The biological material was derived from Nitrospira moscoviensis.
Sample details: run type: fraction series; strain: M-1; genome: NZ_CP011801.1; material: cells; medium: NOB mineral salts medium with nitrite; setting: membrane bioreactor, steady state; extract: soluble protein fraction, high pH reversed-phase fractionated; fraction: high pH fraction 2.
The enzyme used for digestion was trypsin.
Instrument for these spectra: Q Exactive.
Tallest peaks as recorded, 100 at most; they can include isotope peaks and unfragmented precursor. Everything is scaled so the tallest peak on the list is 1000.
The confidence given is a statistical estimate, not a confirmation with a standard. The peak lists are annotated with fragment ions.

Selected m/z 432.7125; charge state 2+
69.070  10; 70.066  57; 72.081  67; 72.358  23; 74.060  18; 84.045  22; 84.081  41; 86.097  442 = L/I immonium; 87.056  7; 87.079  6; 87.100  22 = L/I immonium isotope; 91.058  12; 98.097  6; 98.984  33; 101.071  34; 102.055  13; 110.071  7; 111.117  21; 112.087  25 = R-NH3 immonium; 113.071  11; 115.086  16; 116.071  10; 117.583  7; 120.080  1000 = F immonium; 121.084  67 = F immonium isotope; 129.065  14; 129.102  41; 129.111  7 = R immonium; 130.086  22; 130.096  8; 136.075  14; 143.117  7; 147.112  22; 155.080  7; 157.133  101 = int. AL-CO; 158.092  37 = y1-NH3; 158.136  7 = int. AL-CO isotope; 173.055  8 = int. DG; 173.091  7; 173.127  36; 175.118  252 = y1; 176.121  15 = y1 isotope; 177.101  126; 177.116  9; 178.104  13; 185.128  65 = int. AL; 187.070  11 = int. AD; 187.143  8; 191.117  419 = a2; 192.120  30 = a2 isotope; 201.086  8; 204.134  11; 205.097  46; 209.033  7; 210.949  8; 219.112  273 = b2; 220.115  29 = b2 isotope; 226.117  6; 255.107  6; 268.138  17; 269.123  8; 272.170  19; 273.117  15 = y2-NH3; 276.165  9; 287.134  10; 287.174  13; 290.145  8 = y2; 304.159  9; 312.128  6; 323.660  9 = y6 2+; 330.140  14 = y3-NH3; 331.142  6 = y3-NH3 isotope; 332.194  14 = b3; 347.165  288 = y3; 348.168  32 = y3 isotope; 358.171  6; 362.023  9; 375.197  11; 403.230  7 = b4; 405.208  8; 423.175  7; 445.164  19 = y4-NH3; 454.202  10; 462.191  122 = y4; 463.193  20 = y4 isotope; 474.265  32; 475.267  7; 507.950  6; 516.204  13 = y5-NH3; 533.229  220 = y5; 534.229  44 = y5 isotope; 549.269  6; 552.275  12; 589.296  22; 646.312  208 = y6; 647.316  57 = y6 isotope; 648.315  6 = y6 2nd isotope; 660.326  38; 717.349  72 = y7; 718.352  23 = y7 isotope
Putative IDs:
1. FALADGDR (99%)
Mods: none | Calculated mass: 863.4137 Da | Intensity explained: 78% | Bond coverage: 7 of 7 | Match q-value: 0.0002 | Source protein: NADH-quinone oxidoreductase (nuoG, A0A0K2G7Z6) | Protein's organism: Nitrospira moscoviensis